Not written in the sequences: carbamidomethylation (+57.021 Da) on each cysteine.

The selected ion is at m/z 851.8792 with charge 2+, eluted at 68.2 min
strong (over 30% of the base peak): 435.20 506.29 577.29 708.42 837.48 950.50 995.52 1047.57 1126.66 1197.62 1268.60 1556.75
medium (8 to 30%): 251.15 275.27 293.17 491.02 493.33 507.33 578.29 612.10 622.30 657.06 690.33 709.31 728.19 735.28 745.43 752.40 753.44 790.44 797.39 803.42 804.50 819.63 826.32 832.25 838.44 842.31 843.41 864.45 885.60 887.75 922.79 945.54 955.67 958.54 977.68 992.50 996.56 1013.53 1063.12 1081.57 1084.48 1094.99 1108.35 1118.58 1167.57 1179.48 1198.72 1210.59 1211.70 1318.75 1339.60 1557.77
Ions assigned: 275.27 is y3 | 435.20 is y4 | 493.33 is b4 | 506.29 is y5 | 507.33 is y5 isotope | 577.29 is y6 | 578.29 is y6 isotope | 622.30 is b5 | 708.42 is y7 | 709.31 is y7 isotope | 753.44 is b6 | 837.48 is y8 | 838.44 is y8 isotope | 950.50 is y9 | 995.52 is b8 | 996.56 is b8 isotope | 1081.57 is y10 | 1126.66 is b9 | 1197.62 is b10 | 1198.72 is b10 isotope | 1210.59 is y11 | 1268.60 is b11 | 1339.60 is y12 | 1556.75 is b14 | 1557.77 is b14 isotope
Match: ISYEEMLEMAACGAK
Confidence: 0.99
Modified residues: only the fixed ones
Theoretical neutral mass: 1701.7412 Da
Mass error: +1.5 ppm
Intensity explained: 61%
Residues whose order the peaks leave open: I1-Y3, G13-A14

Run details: Source species: Cutibacterium granulosum DSM 20700. Peptides were produced with trypsin as the protease. Data were collected with CID fragmentation on Orbitrap Fusion Lumos. Fragments were measured at unit resolution, so match them within 0.5 m/z.